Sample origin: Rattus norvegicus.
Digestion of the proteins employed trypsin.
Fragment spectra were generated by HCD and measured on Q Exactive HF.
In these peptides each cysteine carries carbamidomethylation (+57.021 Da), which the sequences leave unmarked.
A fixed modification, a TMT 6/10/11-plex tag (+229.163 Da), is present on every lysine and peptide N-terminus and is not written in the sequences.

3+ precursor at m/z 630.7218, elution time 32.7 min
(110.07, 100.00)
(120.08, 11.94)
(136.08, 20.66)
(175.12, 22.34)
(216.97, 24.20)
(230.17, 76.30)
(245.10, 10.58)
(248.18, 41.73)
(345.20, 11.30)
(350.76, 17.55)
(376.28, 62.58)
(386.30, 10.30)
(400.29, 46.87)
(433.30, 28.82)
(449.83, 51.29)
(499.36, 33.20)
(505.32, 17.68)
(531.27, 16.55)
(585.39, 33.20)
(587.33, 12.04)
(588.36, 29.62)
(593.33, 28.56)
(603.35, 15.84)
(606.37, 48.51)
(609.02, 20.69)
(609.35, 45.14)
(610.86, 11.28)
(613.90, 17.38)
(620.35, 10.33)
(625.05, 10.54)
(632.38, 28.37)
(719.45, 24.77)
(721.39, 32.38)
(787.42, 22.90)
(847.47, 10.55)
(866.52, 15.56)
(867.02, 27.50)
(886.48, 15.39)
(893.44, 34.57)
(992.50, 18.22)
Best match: KLVVVGDGACGK
ID confidence: 0.99
Not ruled out: n/a
PTMs: only the fixed ones
Monoisotopic mass: 1889.1377 Da
Error: +3.1 ppm
Taxon: Rattus norvegicus
Order not shown by the fragments: K1-L2, G6-D7
Peak assignments: [(376.28, "y1"), (433.30, "y2"), (593.33, "y3"), (721.39, "y5"), (893.44, "y7"), (992.50, "y8"), (350.76, "b2(2+)"), (400.29, "b3(2+)"), (449.83, "b4(2+)"), (499.36, "b5(2+)"), (585.39, "b7(2+)"), (613.90, "b8(2+)"), (625.05, "precursor-NH3(3+)"), (230.17, "whole tag")]